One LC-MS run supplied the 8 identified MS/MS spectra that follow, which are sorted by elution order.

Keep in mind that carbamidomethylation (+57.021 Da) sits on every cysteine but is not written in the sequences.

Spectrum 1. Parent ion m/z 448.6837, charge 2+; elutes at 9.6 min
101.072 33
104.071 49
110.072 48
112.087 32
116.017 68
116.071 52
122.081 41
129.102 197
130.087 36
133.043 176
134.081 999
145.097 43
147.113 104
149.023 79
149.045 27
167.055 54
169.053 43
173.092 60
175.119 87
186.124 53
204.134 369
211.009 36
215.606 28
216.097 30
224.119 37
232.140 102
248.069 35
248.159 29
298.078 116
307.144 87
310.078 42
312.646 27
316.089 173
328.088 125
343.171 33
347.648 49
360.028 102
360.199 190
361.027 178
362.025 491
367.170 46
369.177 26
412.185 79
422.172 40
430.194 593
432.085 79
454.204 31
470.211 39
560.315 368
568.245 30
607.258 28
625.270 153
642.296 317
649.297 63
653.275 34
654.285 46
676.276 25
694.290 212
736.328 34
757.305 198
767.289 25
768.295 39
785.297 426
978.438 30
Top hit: CSNIDCK - 0.90
Error: +0.1 ppm | Backbone bonds with an ion: 5 of 6 | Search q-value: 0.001
Explained peaks:
101.072 33 unknown
104.071 49 unknown
110.072 48 unknown
112.087 32 unknown
116.017 68 unknown
116.071 52 unknown
122.081 41 unknown
129.102 197 y1-H2O
130.087 36 y1-NH3
133.043 176 a1
134.081 999 unknown
145.097 43 unknown
147.113 104 y1
149.023 79 unknown
149.045 27 unknown
167.055 54 unknown
169.053 43 unknown
173.092 60 unknown
175.119 87 unknown
186.124 53 unknown
204.134 369 unknown
211.009 36 unknown
215.606 28 unknown
216.097 30 unknown
224.119 37 unknown
232.140 102 unknown
248.069 35 b2
248.159 29 unknown
298.078 116 unknown
307.144 87 y2
310.078 42 unknown
312.646 27 unknown
316.089 173 unknown
328.088 125 unknown
343.171 33 unknown
347.648 49 unknown
360.028 102 unknown
360.199 190 unknown
361.027 178 unknown
362.025 491 unknown
367.170 46 unknown
369.177 26 unknown
412.185 79 unknown
422.172 40 y3
430.194 593 unknown
432.085 79 unknown
454.204 31 unknown
470.211 39 unknown
560.315 368 unknown
568.245 30 unknown
607.258 28 unknown
625.270 153 unknown
642.296 317 unknown
649.297 63 y5
653.275 34 unknown
654.285 46 unknown
676.276 25 unknown
694.290 212 unknown
736.328 34 y6
757.305 198 unknown
767.289 25 unknown
768.295 39 unknown
785.297 426 unknown
978.438 30 unknown

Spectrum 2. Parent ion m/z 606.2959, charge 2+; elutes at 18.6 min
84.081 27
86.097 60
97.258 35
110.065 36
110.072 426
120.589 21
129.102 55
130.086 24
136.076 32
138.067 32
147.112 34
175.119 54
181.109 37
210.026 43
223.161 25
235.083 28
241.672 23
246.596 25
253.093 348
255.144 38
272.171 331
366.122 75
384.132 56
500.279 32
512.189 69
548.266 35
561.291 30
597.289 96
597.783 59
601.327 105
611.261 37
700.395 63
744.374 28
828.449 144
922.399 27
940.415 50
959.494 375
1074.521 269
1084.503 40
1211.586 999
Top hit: HDMQVTVEPR - 0.99
Error: +0.7 ppm | Backbone bonds with an ion: 8 of 9 | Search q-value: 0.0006
Explained peaks:
84.081 27 unknown
86.097 60 unknown
97.258 35 unknown
110.065 36 unknown
110.072 426 immonium H
120.589 21 unknown
129.102 55 unknown
130.086 24 unknown
136.076 32 unknown
138.067 32 unknown
147.112 34 unknown
175.119 54 y1
181.109 37 unknown
210.026 43 unknown
223.161 25 unknown
235.083 28 b2-H2O
241.672 23 unknown
246.596 25 unknown
253.093 348 b2
255.144 38 y2-NH3
272.171 331 y2
366.122 75 b3-H2O
384.132 56 b3
500.279 32 y4
512.189 69 b4
548.266 35 unknown
561.291 30 unknown
597.289 96 prec-H2O(2+)
597.783 59 prec-NH3(2+)
601.327 105 y5
611.261 37 b5
700.395 63 y6
744.374 28 unknown
828.449 144 y7
922.399 27 b8-H2O
940.415 50 b8
959.494 375 y8
1074.521 269 y9
1084.503 40 unknown
1211.586 999 prec

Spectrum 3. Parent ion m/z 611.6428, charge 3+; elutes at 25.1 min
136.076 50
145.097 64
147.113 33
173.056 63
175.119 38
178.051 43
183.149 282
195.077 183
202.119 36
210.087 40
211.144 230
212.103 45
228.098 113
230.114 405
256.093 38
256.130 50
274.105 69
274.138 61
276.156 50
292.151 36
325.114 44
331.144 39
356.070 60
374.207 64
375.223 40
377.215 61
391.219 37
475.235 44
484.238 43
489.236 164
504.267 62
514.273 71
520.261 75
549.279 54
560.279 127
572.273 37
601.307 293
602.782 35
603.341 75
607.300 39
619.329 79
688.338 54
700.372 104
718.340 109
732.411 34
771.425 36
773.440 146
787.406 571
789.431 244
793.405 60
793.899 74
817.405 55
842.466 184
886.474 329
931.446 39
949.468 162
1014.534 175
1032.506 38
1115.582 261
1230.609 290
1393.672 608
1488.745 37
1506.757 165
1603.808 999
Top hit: TQPLYDTQVSVSHTTR - 0.99
Error: +0.1 ppm | Backbone bonds with an ion: 13 of 15 | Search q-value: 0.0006
Explained peaks:
136.076 50 immonium Y
145.097 64 unknown
147.113 33 unknown
173.056 63 unknown
175.119 38 y1
178.051 43 unknown
183.149 282 int. PL-CO
195.077 183 unknown
202.119 36 a2
210.087 40 unknown
211.144 230 int. PL
212.103 45 b2-H2O
228.098 113 unknown
230.114 405 b2
256.093 38 unknown
256.130 50 int. SVS-H2O
274.105 69 unknown
274.138 61 int. SVS
276.156 50 unknown
292.151 36 y5-H2O(2+)
325.114 44 unknown
331.144 39 unknown
356.070 60 unknown
374.207 64 int. PLY
375.223 40 unknown
377.215 61 y3
391.219 37 unknown
475.235 44 unknown
484.238 43 unknown
489.236 164 int. PLYD
504.267 62 unknown
514.273 71 y4
520.261 75 unknown
549.279 54 unknown
560.279 127 unknown
572.273 37 unknown
601.307 293 y5
602.782 35 unknown
603.341 75 unknown
607.300 39 y11-NH3(2+)
619.329 79 unknown
688.338 54 y12-H2O(2+)
700.372 104 y6
718.340 109 b6
732.411 34 unknown
771.425 36 unknown
773.440 146 unknown
787.406 571 y7
789.431 244 unknown
793.405 60 y14-H2O(2+)
793.899 74 y14-NH3(2+)
817.405 55 unknown
842.466 184 unknown
886.474 329 y8
931.446 39 unknown
949.468 162 unknown
1014.534 175 y9
1032.506 38 unknown
1115.582 261 y10
1230.609 290 y11
1393.672 608 y12
1488.745 37 y13-H2O
1506.757 165 y13
1603.808 999 y14

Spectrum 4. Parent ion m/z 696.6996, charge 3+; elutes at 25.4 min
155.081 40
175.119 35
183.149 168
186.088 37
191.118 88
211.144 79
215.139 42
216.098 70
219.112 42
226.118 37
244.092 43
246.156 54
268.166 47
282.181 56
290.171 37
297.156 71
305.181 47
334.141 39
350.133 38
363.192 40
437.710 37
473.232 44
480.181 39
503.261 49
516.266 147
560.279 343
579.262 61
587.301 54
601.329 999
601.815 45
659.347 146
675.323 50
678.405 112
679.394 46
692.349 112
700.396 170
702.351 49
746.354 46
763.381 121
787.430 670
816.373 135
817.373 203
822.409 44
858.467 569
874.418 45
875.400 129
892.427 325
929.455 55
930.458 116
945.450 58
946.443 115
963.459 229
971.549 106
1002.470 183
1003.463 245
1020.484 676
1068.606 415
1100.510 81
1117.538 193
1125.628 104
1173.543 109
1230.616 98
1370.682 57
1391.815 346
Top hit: QGVHAAGAAEAGPLASVPAQSAK - 0.99
Error: +0.5 ppm | Backbone bonds with an ion: 12 of 22 | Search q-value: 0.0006
Explained peaks:
155.081 40 int. GP
175.119 35 unknown
183.149 168 int. PL-CO
186.088 37 b2
191.118 88 unknown
211.144 79 int. PL
215.139 42 unknown
216.098 70 int. QS
219.112 42 unknown
226.118 37 int. AGP
244.092 43 unknown
246.156 54 unknown
268.166 47 int. GPL
282.181 56 int. PLA
290.171 37 unknown
297.156 71 int. PAQ
305.181 47 y3
334.141 39 unknown
350.133 38 unknown
363.192 40 unknown
437.710 37 b10-H2O(2+)
473.232 44 b11-H2O(2+)
480.181 39 unknown
503.261 49 unknown
516.266 147 unknown
560.279 343 unknown
579.262 61 unknown
587.301 54 unknown
601.329 999 y6
601.815 45 unknown
659.347 146 unknown
675.323 50 b8-NH3
678.405 112 unknown
679.394 46 unknown
692.349 112 b8
700.396 170 y7
702.351 49 unknown
746.354 46 b9-NH3
763.381 121 b9
787.430 670 y8
816.373 135 unknown
817.373 203 unknown
822.409 44 unknown
858.467 569 y9
874.418 45 b10-H2O
875.400 129 b10-NH3
892.427 325 b10
929.455 55 unknown
930.458 116 unknown
945.450 58 b11-H2O
946.443 115 b11-NH3
963.459 229 b11
971.549 106 y10
1002.470 183 b12-H2O
1003.463 245 b12-NH3
1020.484 676 b12
1068.606 415 y11
1100.510 81 b13-NH3
1117.538 193 b13
1125.628 104 y12
1173.543 109 unknown
1230.616 98 b14
1370.682 57 b16-H2O
1391.815 346 unknown

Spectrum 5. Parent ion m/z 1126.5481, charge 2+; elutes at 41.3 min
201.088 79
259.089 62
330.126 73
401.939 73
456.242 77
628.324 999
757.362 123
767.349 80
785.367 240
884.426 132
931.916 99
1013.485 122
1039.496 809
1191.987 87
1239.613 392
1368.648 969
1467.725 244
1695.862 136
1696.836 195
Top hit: AEEAGVDLVEISPNAEPPVCR - 0.90
Error: +1.1 ppm | Backbone bonds with an ion: 9 of 20 | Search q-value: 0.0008
Explained peaks:
201.088 79 b2
259.089 62 unknown
330.126 73 b3
401.939 73 unknown
456.242 77 unknown
628.324 999 y5
757.362 123 y6
767.349 80 b8-H2O
785.367 240 b8
884.426 132 b9
931.916 99 unknown
1013.485 122 b10
1039.496 809 y9
1191.987 87 unknown
1239.613 392 y11
1368.648 969 y12
1467.725 244 y13
1695.862 136 y15
1696.836 195 unknown

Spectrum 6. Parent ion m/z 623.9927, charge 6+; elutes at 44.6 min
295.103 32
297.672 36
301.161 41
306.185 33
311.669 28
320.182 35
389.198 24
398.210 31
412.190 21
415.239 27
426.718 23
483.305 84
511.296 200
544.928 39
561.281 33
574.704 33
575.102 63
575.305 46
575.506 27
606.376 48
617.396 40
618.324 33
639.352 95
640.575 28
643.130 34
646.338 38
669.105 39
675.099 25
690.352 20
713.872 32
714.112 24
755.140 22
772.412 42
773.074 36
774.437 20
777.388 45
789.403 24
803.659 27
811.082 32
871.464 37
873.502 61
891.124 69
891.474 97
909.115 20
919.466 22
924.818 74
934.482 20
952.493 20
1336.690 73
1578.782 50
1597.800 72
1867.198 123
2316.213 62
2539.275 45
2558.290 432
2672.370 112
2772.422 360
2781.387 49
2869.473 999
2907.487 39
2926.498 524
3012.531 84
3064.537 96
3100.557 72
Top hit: SRGPIQSSGPTIQDYLNRPRPTWEEVKEQLEK - 0.90
Error: +0.0 ppm | Backbone bonds with an ion: 13 of 31 | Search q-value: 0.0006
Explained peaks:
295.103 32 unknown
297.672 36 unknown
301.161 41 b3
306.185 33 unknown
311.669 28 b6-NH3(2+)
320.182 35 b6(2+)
389.198 24 unknown
398.210 31 b4
412.190 21 unknown
415.239 27 unknown
426.718 23 b9-H2O(2+)
483.305 84 a5
511.296 200 b5
544.928 39 unknown
561.281 33 unknown
574.704 33 unknown
575.102 63 unknown
575.305 46 unknown
575.506 27 unknown
606.376 48 unknown
617.396 40 unknown
618.324 33 unknown
639.352 95 b6
640.575 28 unknown
643.130 34 unknown
646.338 38 y5
669.105 39 unknown
675.099 25 unknown
690.352 20 unknown
713.872 32 unknown
714.112 24 unknown
755.140 22 unknown
772.412 42 y18(3+)
773.074 36 unknown
774.437 20 y6
777.388 45 unknown
789.403 24 unknown
803.659 27 unknown
811.082 32 unknown
871.464 37 unknown
873.502 61 y7
891.124 69 y21(3+)
891.474 97 unknown
909.115 20 unknown
919.466 22 unknown
924.818 74 y22(3+)
934.482 20 unknown
952.493 20 unknown
1336.690 73 unknown
1578.782 50 unknown
1597.800 72 unknown
1867.198 123 unknown
2316.213 62 unknown
2539.275 45 unknown
2558.290 432 y20
2672.370 112 unknown
2772.422 360 y22
2781.387 49 unknown
2869.473 999 y23
2907.487 39 unknown
2926.498 524 y24
3012.531 84 unknown
3064.537 96 unknown
3100.557 72 y26

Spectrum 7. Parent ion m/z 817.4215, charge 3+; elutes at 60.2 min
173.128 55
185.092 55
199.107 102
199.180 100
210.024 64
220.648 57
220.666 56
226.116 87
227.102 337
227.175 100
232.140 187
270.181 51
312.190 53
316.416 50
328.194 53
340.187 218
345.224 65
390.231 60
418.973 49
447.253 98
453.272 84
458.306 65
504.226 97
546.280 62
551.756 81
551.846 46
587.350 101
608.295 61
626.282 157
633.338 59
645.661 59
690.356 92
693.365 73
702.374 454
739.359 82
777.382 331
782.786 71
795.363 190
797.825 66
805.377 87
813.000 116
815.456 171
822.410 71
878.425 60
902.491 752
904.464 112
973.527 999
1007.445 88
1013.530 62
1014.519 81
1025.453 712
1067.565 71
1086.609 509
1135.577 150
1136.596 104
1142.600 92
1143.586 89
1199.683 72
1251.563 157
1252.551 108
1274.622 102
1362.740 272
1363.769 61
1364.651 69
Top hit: M(+15.99)YKENITEPEILASLDELIGR - 0.99
Error: +0.7 ppm | Backbone bonds with an ion: 12 of 20 | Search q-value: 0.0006
Explained peaks:
173.128 55 unknown
185.092 55 unknown
199.107 102 int. EP-CO
199.180 100 int. IL-CO
210.024 64 unknown
220.648 57 unknown
220.666 56 unknown
226.116 87 unknown
227.102 337 int. EP
227.175 100 int. IL
232.140 187 y2
270.181 51 unknown
312.190 53 unknown
316.416 50 unknown
328.194 53 y3-NH3
340.187 218 int. PEI
345.224 65 y3
390.231 60 unknown
418.973 49 unknown
447.253 98 unknown
453.272 84 int. PEIL
458.306 65 y4
504.226 97 b8-H2O(2+)
546.280 62 unknown
551.756 81 unknown
551.846 46 unknown
587.350 101 y5
608.295 61 unknown
626.282 157 b10(2+)
633.338 59 unknown
645.661 59 unknown
690.356 92 unknown
693.365 73 unknown
702.374 454 y6
739.359 82 b12(2+)
777.382 331 unknown
782.786 71 unknown
795.363 190 b6
797.825 66 unknown
805.377 87 unknown
813.000 116 unknown
815.456 171 y7
822.410 71 unknown
878.425 60 unknown
902.491 752 y8
904.464 112 unknown
973.527 999 y9
1007.445 88 b8-H2O
1013.530 62 unknown
1014.519 81 unknown
1025.453 712 b8
1067.565 71 unknown
1086.609 509 y10
1135.577 150 unknown
1136.596 104 unknown
1142.600 92 unknown
1143.586 89 y20-NH3(2+)
1199.683 72 y11
1251.563 157 b10
1252.551 108 unknown
1274.622 102 unknown
1362.740 272 unknown
1363.769 61 unknown
1364.651 69 b11

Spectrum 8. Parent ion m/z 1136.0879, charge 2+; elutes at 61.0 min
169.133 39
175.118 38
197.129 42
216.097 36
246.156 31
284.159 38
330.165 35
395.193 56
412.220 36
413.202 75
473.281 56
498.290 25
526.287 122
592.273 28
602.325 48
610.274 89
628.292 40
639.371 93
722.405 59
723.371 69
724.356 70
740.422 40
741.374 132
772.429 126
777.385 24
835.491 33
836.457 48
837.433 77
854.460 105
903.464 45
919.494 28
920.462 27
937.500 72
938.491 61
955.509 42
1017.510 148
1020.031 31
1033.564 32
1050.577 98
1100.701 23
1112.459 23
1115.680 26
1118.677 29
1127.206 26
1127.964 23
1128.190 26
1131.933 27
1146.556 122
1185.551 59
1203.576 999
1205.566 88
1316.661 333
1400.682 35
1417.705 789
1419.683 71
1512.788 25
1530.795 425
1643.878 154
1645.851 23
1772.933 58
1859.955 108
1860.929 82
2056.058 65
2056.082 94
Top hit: NTPVSELITLGENMGLENLAR - 0.99
Error: +1.6 ppm | Backbone bonds with an ion: 16 of 20 | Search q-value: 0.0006
Explained peaks:
169.133 39 int. PV-CO
175.118 38 y1
197.129 42 int. PV
216.097 36 b2
246.156 31 y2
284.159 38 int. PVS
330.165 35 int. SEL
395.193 56 b4-NH3
412.220 36 b4
413.202 75 int. PVSE
473.281 56 y4
498.290 25 unknown
526.287 122 int. PVSEL
592.273 28 unknown
602.325 48 y5
610.274 89 unknown
628.292 40 b6
639.371 93 int. PVSELI
722.405 59 unknown
723.371 69 b7-H2O
724.356 70 b7-NH3
740.422 40 unknown
741.374 132 b7
772.429 126 y7
777.385 24 unknown
835.491 33 unknown
836.457 48 b8-H2O
837.433 77 b8-NH3
854.460 105 b8
903.464 45 y8
919.494 28 unknown
920.462 27 unknown
937.500 72 b9-H2O
938.491 61 unknown
955.509 42 b9
1017.510 148 y9
1020.031 31 y19-NH3(2+)
1033.564 32 unknown
1050.577 98 b10-H2O
1100.701 23 unknown
1112.459 23 unknown
1115.680 26 unknown
1118.677 29 unknown
1127.206 26 unknown
1127.964 23 unknown
1128.190 26 unknown
1131.933 27 unknown
1146.556 122 y10
1185.551 59 unknown
1203.576 999 y11
1205.566 88 unknown
1316.661 333 y12
1400.682 35 y13-NH3
1417.705 789 y13
1419.683 71 unknown
1512.788 25 y14-H2O
1530.795 425 y14
1643.878 154 y15
1645.851 23 unknown
1772.933 58 y16
1859.955 108 y17
1860.929 82 unknown
2056.058 65 unknown
2056.082 94 y19

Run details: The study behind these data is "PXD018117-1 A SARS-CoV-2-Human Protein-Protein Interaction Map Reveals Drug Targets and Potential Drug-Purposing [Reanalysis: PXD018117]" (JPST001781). Affinity-purification mass spectrometry was used to map physical interactions between 26 SARS-CoV-2 proteins, used as baits, and human host proteins in cultured human cells, to find druggable host factors. Digestion enzyme: trypsin. Data were collected on Q Exactive Plus.